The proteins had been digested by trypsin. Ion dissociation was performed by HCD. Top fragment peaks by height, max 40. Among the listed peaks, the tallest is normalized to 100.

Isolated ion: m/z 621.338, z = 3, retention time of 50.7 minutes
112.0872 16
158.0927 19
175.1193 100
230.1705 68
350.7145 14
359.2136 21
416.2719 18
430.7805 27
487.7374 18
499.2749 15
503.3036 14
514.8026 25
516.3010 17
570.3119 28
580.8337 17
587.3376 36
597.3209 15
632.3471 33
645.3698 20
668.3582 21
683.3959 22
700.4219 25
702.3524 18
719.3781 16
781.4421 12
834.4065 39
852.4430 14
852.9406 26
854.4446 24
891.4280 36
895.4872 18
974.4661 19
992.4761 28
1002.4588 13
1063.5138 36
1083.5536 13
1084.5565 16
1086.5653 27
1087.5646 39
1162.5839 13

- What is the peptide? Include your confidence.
  (tmt)-SVSESDGTAVIAAGGRR (confidence 99%)

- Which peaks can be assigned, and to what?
  y1 (175.1193), y5 (516.3010), y6 (587.3376), y7 (700.4219), y7++ (350.7145), y11++ (514.8026), b2 (416.2719), b3 (503.3036), b4 (632.3471), b5 (719.3781), b6 (834.4065), b7 (891.4280), b8 (992.4761), b9 (1063.5138), b10 (1162.5839), y1-NH3 (158.0927), y5-NH3 (499.2749), y6-NH3 (570.3119), y7-NH3 (683.3959), b8-H2O (974.4661), immonium R-NH3 (112.0872), cleaved tag (230.1705)